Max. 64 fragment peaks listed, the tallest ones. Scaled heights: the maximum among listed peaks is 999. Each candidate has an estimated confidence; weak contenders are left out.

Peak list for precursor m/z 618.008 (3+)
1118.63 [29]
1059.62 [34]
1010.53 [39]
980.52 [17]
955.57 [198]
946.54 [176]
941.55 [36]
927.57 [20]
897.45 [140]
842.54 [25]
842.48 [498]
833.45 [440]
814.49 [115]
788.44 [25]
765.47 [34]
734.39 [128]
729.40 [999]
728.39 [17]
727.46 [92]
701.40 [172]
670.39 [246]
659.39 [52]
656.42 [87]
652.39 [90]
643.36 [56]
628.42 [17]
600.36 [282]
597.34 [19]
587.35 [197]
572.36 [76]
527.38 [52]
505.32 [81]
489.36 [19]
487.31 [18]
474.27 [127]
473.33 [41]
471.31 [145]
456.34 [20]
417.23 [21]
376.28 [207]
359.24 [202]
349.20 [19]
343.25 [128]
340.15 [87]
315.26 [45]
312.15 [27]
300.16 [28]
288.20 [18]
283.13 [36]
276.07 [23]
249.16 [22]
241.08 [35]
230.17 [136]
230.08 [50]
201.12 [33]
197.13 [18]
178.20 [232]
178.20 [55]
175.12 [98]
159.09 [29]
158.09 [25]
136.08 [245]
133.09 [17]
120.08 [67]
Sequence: [+229.1629]-IQEEILYM[+15.9949]LDALR
Match confidence: 99%
Calculated monoisotopic mass: 1851.0015 Da
Explained intensity: 74%
Bonds covered: 12 of 12
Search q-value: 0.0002
Protein's organism: Mus musculus
Measured neutral mass: 1851.002 Da
Residues whose order the peaks leave open: none
Annotation:
1118.63 [29] (b7)
1059.62 [34] (y9-64)
1010.53 [39] (y8)
980.52 [17] (?)
955.57 [198] (b6)
946.54 [176] (y8-64)
941.55 [36] (?)
927.57 [20] (a6)
897.45 [140] (y7)
842.54 [25] (?)
842.48 [498] (b5)
833.45 [440] (y7-64)
814.49 [115] (a5)
788.44 [25] (?)
765.47 [34] (?)
734.39 [128] (y6)
729.40 [999] (b4)
728.39 [17] (?)
727.46 [92] (?)
701.40 [172] (a4)
670.39 [246] (y6-64)
659.39 [52] (?)
656.42 [87] (?)
652.39 [90] (?)
643.36 [56] (?)
628.42 [17] (?)
600.36 [282] (b3)
597.34 [19] (?)
587.35 [197] (y5)
572.36 [76] (a3)
527.38 [52] (?)
505.32 [81] (?)
489.36 [19] (?)
487.31 [18] (?)
474.27 [127] (y4)
473.33 [41] (?)
471.31 [145] (b2)
456.34 [20] (?)
417.23 [21] (?)
376.28 [207] (?)
359.24 [202] (y3)
349.20 [19] (?)
343.25 [128] (b1)
340.15 [87] (?)
315.26 [45] (a1)
312.15 [27] (?)
300.16 [28] (int. LDA)
288.20 [18] (y2)
283.13 [36] (?)
276.07 [23] (?)
249.16 [22] (?)
241.08 [35] (?)
230.17 [136] (tag ion)
230.08 [50] (?)
201.12 [33] (?)
197.13 [18] (?)
178.20 [232] (?)
178.20 [55] (?)
175.12 [98] (y1)
159.09 [29] (?)
158.09 [25] (y1-17)
136.08 [245] (imm(Y))
133.09 [17] (?)
120.08 [67] (?)

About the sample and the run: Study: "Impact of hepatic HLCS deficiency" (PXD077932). Origin (species): Mus musculus. Experimental condition: run type: fraction series; material: liver; genotype: Hlcs floxed; time: 24 h fasted; tmt mix: eGFP-injected control and iCre-injected Hlcs liver knockout; fraction: 4. Protease for the digest: trypsin. Spectra were recorded on Orbitrap Fusion Lumos using HCD fragmentation.